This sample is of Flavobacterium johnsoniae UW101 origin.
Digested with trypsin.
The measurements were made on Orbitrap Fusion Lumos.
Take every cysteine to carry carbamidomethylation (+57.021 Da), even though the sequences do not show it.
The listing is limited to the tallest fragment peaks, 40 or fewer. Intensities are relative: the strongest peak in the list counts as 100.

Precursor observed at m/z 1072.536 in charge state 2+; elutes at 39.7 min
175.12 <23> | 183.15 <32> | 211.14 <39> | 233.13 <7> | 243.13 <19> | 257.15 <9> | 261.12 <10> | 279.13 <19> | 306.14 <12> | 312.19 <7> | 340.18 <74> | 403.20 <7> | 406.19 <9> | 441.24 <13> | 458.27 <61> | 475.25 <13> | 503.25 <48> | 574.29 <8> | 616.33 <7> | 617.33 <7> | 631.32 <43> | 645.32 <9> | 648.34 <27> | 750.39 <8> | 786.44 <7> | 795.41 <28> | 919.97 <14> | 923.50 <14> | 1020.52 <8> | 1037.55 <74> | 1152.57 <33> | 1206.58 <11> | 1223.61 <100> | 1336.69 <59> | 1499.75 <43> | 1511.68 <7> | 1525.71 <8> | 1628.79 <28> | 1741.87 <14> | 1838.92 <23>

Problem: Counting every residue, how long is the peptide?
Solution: Peptide length = 18 residues.

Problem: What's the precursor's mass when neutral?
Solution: 2143.057 Da; that is (m/z − 1.00728) times 2.

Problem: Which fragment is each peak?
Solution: y1 (175.12); y4 (458.27); y5 (648.34); y6 (795.41); y7 (923.50); y8 (1037.55); y9 (1152.57); y10 (1223.61); y11 (1336.69); y12 (1499.75); y12(2+) (750.39); y13 (1628.79); y14 (1741.87); y15 (1838.92); y15(2+) (919.97); b3 (306.14); b4 (403.20); b6 (645.32); y4-NH3 (441.24); y5-NH3 (631.32); y8-NH3 (1020.52); y10-NH3 (1206.58); a6 (617.33); internal-PL-CO (183.15); internal-PL (211.14); internal-YP-CO (233.13); internal-LE (243.13); internal-YP (261.12); internal-PLE (340.18); internal-LEY (406.19); internal-YPLE (503.25); internal-PLEYI (616.33)

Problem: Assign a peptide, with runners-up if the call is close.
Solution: AAYPLEYIADNKFW(kyn)PSVR, 0.90